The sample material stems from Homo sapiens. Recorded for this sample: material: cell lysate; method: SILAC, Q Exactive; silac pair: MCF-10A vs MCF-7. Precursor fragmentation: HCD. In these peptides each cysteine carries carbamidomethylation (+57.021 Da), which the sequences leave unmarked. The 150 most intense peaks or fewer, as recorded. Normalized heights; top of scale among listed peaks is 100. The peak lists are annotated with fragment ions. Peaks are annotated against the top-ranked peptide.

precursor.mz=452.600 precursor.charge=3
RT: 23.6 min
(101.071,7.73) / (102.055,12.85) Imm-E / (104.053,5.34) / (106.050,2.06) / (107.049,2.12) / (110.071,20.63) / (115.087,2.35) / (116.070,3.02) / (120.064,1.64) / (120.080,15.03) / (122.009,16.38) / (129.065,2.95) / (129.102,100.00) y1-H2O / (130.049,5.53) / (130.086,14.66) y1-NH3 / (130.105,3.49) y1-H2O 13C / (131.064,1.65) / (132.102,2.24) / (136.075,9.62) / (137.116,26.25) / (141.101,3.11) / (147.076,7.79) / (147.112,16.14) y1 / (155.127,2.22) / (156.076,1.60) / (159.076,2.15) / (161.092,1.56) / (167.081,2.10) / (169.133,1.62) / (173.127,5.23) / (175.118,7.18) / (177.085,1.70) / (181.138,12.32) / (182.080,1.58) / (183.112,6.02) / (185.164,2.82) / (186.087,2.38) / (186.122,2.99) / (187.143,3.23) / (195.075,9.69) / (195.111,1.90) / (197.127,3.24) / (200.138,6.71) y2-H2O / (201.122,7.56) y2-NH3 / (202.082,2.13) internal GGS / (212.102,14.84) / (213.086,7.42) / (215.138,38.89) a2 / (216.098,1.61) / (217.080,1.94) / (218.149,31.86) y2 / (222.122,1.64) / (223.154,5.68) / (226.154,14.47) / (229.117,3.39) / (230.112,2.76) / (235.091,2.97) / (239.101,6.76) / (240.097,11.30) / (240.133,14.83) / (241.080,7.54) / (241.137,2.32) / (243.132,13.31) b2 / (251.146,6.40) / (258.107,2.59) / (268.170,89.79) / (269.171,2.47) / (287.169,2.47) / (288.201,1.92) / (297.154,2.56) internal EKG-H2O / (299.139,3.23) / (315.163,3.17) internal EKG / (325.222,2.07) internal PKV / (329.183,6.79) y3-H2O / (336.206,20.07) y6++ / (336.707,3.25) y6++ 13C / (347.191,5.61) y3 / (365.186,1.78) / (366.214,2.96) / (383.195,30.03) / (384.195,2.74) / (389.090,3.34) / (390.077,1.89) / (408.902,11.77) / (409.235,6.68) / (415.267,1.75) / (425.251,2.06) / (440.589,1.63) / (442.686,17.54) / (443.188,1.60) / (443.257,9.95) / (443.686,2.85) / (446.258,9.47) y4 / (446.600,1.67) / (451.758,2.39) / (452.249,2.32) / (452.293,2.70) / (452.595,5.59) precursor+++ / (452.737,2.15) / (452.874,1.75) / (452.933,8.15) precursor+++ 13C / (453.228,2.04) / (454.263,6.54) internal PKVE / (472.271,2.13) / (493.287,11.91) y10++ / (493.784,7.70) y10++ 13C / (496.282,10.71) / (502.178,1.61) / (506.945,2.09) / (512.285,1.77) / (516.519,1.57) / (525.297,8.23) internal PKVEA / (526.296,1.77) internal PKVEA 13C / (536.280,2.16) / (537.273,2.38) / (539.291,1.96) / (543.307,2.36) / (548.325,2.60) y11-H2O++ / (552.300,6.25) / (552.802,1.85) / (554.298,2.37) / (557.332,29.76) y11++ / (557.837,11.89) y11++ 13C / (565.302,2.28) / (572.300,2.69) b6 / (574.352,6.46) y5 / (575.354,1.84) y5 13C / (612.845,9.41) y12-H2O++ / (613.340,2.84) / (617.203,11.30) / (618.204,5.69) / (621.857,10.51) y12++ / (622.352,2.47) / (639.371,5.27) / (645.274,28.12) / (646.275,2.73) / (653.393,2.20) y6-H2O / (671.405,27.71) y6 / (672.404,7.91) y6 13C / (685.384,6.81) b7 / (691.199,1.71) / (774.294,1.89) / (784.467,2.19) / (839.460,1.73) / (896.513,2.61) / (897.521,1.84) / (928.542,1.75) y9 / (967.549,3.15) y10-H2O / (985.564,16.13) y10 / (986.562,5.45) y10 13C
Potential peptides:
- IEKGGSLPKVEAK | firm
PTMs: none | Explained intensity: 44% | Protein: Nucleophosmin (NPM1, P06748) | Measured neutral mass: 1354.778 Da | Order not shown by the fragments: G5-S6